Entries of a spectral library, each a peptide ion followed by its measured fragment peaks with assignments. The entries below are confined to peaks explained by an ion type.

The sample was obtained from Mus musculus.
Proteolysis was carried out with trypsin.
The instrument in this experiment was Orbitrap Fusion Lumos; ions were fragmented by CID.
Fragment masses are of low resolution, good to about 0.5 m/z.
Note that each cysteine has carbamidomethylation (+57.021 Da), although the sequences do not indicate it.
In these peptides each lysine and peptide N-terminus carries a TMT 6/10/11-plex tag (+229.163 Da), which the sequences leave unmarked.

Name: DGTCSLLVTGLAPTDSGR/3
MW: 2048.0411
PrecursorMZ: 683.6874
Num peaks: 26
488.9 25 b7++
503.2 2 b3+
538.5 46 b8++
588.9 34 b9++
608.5 100 b10-H2O++
614.4 3 y6-H2O+
617.5 31 b10++
632.4 88 y6+
633.4 20 y6+ iso1
665.1 8 b11-H2O++
674.1 30 b11++
703.4 45 y7+
704.4 11 y7+ iso1
709.5 69 b12++
750.4 3 b5+
816.5 13 y8+
817.5 3 y8+ iso1
863.4 9 b6+
873.4 21 y9+
874.5 6 y9+ iso1
974.5 10 y10+
975.4 5 y10+ iso1
976.5 10 b7+
977.4 3 b7+ iso1
1073.6 2 y11+
1075.6 8 b8+
How sure: 0.99

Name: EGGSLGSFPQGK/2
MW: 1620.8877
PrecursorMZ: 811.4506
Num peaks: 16
359.3 14 b1+
376.2 12 y1+
433.3 24 y2+
434.4 9 y2+ iso1
560.2 21 b4+
656.4 9 b5-NH3+
658.4 100 y4+
673.4 20 b5+
730.5 20 b6+
817.5 10 b7+
892.5 9 y6+
949.6 17 y7+
964.5 35 b8+
1062.6 8 y8+
1189.6 9 b10+
1263.8 10 y11+
How sure: 0.99

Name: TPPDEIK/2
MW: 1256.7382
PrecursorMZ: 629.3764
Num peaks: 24
303.2 13 a1+
331.2 47 b1+
376.3 16 y1+
415.8 8 y5++
464.4 90 y6++
471.3 4 y2-H2O+
472.3 4 y2-NH3+
489.3 21 y2+
490.4 5 y2+ iso1
601.4 7 y3-NH3+
618.4 32 y3+
619.4 6 y3+ iso1
620.5 37 prec-H2O++
622.4 3 b4-H2O+
640.4 23 b4+
641.4 4 b4+ iso1
733.5 8 y4+
751.4 4 b5-H2O+
769.4 9 b5+
770.4 3 b5+ iso1
830.5 11 y5+
882.5 6 b6+
927.6 100 y6+
928.6 29 y6+ iso1
How sure: 0.99